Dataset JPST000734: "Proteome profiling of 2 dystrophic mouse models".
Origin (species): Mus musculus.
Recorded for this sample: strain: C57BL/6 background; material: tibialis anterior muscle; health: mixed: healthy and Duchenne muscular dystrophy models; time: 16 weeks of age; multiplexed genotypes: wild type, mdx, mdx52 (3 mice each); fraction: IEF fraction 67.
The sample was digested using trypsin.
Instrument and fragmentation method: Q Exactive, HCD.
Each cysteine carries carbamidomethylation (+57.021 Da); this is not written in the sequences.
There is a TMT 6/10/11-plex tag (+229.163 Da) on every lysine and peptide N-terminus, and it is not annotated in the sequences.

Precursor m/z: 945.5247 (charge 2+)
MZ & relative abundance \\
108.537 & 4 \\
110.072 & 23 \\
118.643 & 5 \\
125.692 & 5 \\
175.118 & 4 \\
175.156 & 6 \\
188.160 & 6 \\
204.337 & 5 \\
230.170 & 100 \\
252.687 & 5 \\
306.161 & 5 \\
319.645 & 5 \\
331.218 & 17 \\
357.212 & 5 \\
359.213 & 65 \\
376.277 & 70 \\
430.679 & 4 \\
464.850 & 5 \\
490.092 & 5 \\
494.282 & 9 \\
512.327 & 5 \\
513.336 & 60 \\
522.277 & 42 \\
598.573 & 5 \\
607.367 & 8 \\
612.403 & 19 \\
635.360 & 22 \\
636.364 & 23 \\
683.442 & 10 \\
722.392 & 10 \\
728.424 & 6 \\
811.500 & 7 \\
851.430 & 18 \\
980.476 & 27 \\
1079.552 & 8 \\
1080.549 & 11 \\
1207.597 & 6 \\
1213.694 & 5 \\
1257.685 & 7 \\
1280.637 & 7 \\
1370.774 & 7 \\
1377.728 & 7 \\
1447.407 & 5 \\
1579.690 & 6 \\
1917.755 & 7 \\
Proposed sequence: EYLSEEVQAVHK
Confidence in the match: near certain, 99%
Modified residues: only the fixed ones
Formula: C79[13C]8H138N18[15N]2O26
Backbone bonds with an ion: 11 of 11
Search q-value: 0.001
Species: Mus musculus
Precursor neutral mass: 1889.035 Da
Residues the ladder does not order: none
Assigned peaks: H immonium at 110.072, cleaved tag at 230.170, a1 at 331.218, b1 at 359.213, y1 at 376.277, a2 at 494.282, y2 at 513.336, b2 at 522.277, a3 at 607.367, y3 at 612.403, b3 at 635.360, y4 at 683.442, b4 at 722.392, y5 at 811.500, b5 at 851.430, b6 at 980.476, b7 at 1079.552, b8 at 1207.597